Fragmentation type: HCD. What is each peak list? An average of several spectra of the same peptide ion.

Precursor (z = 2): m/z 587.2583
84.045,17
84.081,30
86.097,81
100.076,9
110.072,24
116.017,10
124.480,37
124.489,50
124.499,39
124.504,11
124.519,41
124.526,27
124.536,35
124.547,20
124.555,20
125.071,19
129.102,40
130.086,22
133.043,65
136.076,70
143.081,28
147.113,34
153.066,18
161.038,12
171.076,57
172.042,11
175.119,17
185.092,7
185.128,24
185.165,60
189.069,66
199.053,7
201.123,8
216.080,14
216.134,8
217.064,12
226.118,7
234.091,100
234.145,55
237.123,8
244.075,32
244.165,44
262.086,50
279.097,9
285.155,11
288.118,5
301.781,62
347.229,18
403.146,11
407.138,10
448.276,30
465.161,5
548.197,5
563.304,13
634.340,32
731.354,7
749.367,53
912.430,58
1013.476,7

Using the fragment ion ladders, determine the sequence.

A precursor at m/z 587.2583 with charge 2+ means a neutral mass of 1172.502 Da.

For the y series, read from the C-terminus and start from water plus a proton (19.018):
y1 147.113: +128.095 = K
y2 234.145: +87.032 = S
y3 347.229: +113.084 = L/I
y4 448.276: +101.047 = T
y5 563.304: +115.028 = D
y6 634.340: +71.036 = A
y7 749.367: +115.027 = D
y8 912.430: +163.063 = Y
y9 1013.476: +101.046 = T
MH+ - last y ion: 160.03 = maybe C + G; order not shown

Partial sequence: (160.03 Da)TYDADTLSK. L stands for leucine or isoleucine, which have the same mass.

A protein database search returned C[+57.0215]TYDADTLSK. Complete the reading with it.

The gap of 160.03 is C[+57.0215], calculated 160.031.
Total: 1172.502 Da calculated, 1172.502 Da from the precursor.

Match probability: 0.99
Ions assigned:
84.081	imm(K-NH3)
86.097	imm(L/I)
129.102	y1-H2O
130.086	y1-NH3
133.043	a1
136.076	imm(Y)
147.113	y1
201.123	internal LS
216.134	y2-H2O
234.091	a2
234.145	y2
244.075	b2-H2O
262.086	b2
279.097	internal YD
288.118	internal ADT
347.229	y3
403.146	internal DADT
407.138	b3-H2O
448.276	y4
465.161	internal YDAD
563.304	y5
634.340	y6
731.354	y7-H2O
749.367	y7
912.430	y8
1013.476	y9